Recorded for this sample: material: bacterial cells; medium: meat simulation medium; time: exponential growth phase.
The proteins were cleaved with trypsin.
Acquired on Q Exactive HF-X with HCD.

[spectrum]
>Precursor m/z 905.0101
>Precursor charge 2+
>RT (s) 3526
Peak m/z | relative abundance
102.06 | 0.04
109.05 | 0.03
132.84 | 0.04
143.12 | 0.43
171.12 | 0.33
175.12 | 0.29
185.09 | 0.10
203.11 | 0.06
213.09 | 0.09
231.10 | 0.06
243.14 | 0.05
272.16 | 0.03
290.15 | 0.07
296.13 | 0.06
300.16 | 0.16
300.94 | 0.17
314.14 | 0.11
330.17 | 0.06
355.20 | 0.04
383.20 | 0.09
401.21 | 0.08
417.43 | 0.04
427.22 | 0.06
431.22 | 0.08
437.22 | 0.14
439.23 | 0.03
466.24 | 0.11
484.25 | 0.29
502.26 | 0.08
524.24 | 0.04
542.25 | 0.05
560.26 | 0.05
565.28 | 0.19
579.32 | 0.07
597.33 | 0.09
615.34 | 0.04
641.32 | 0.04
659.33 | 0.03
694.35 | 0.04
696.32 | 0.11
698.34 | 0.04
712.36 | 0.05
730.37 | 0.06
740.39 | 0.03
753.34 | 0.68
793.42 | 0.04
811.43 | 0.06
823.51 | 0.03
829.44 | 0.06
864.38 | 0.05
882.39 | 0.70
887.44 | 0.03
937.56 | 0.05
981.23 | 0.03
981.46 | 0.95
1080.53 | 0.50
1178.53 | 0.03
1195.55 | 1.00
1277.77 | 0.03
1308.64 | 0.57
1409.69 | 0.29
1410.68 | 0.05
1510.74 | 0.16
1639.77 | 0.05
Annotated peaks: 175.12 [y1+] | 823.51 [y7+] | 937.56 [y8+] | 1277.77 [y11+] | 102.06 [a1+]
Peptide: EAM(ox)LALNINPIIEPVR [uncertain, 50%]
Measured neutral mass: 1808.006 Da